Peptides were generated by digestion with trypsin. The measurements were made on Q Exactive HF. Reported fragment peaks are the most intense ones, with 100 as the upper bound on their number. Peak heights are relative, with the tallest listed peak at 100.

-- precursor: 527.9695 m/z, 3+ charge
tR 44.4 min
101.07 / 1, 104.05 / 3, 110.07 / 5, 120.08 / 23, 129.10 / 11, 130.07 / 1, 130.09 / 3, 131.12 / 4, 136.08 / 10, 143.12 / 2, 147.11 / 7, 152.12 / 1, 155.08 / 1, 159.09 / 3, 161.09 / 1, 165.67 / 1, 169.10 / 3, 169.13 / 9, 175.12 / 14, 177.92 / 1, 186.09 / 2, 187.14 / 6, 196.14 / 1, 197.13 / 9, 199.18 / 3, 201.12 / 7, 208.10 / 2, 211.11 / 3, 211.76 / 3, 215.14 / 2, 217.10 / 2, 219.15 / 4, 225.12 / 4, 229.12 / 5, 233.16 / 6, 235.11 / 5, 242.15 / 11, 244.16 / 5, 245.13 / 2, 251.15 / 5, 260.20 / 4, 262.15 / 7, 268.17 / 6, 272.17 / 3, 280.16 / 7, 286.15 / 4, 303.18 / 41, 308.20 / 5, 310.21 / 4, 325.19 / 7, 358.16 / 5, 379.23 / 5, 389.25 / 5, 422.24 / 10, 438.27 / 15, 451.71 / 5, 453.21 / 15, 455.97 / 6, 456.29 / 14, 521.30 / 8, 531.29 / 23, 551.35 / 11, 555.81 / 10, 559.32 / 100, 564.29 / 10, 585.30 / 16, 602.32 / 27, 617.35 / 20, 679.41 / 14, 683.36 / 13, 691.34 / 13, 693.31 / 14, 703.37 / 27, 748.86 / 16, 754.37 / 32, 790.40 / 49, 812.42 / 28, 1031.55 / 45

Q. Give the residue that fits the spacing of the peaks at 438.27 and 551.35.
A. Observed 113.08, residue mass 113.08, matched to leucine or isoleucine (L/I).

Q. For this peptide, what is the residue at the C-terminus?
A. Residue: arginine (R).

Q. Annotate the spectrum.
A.
ion	m/z
immonium Q	101.07
y1	175.12
b2-NH3	225.12
b2	242.15
y2-NH3	286.15
y2	303.18
PVL internal	310.21
QPV internal	325.19
b4	438.27
y4	531.29
b5	551.35
y5-NH3	585.30
y5	602.32
b7	679.41
y6	703.37
y7	790.40
y10	1031.55

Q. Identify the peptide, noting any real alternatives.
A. LQPVLGALSTAIDQR
Confidence: 0.99